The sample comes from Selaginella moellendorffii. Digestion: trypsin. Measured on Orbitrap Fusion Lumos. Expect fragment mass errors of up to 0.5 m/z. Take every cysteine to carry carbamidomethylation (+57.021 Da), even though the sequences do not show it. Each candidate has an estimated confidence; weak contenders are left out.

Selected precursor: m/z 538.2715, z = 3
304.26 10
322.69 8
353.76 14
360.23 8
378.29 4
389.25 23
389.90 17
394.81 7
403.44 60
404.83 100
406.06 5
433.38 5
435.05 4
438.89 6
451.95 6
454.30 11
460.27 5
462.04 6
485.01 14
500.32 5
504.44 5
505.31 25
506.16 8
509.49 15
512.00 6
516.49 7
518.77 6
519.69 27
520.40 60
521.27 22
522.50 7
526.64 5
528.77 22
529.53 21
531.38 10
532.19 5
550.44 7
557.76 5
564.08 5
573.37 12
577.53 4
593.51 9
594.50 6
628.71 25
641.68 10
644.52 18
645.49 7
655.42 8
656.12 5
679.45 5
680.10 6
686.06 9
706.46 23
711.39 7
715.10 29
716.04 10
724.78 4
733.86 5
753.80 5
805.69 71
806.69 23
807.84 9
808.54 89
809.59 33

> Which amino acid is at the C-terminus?
That is arginine (R).

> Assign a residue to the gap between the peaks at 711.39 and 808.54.
They sit 97.15 apart, and that matches proline (P) (residue mass 97.05).

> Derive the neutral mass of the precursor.
Computed: 1611.793 Da. Method: (m/z − 1.00728) × 3.

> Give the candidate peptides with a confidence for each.
SPASLHLVPYEDER
Confidence: high

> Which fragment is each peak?
304.26 y2, 711.39 y5, 808.54 y6, 404.83 y6++, 454.30 y7++, 679.45 y11++, 715.10 y12++, 593.51 b6, 706.46 b7, 353.76 b7++, 805.69 b8, 403.44 b8++, 451.95 b9++, 531.38 y4-NH3, 532.19 y4-NH3 M+1, 806.69 b8 M+1, 809.59 y6 M+1

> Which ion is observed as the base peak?
Peak m/z 404.83 -> y6++: the last 6 residues (PYEDER), charge 2+.

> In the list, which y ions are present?
y2, y5, y6, y7, y11 and y12.

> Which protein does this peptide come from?
PsbP C-terminal domain-containing protein (SELMODRAFT_91861, D8RE44), residues 18 to 31.

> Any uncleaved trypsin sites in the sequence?
Zero.